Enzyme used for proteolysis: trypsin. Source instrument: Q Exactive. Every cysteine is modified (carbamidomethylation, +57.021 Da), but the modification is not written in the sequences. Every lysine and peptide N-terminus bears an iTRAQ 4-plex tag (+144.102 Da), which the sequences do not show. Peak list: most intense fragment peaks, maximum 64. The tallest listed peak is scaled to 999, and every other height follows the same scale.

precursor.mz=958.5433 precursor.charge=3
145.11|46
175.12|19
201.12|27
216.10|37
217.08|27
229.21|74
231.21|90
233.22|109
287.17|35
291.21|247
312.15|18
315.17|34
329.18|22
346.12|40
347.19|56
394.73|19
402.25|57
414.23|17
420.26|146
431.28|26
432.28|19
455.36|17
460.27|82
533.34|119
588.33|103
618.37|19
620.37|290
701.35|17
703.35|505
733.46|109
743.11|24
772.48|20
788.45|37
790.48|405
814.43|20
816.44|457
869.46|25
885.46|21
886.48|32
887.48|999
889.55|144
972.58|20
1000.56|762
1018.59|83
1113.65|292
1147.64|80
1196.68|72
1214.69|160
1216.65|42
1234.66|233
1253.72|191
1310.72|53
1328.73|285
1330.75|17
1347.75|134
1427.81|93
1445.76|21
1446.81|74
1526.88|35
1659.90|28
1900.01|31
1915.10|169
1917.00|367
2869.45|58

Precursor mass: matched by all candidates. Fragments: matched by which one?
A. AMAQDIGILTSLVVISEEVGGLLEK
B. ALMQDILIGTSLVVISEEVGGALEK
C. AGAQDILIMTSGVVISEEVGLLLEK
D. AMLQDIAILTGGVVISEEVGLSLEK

D, sequence AMLQDIAILTGGVVISEEVGLSLEK.

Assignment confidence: 99%
Fragment assignments:
ion	m/z
y1	291.21
y2	420.26
y3	533.34
y4	620.37
y5	733.46
y6	790.48
y7	889.55
y8	1018.59
y9	1147.64
y10	1234.66
y11	1347.75
y12	1446.81
b2	347.19
b3	460.27
b4	588.33
b5	703.35
b6	816.44
b7	887.48
b8	1000.56
b9	1113.65
b10	1214.69
b12	1328.73
b13	1427.81
b14	1526.88
y2-H2O	402.25
y10-H2O	1216.65
b7-H2O	869.46
b10-H2O	1196.68
b12-H2O	1310.72
a3	432.28
IS internal	201.12
TGG internal	216.10
SE internal	217.08
TGGV internal	315.17
LTGG internal	329.18
SEE internal	346.12
intact tag	145.11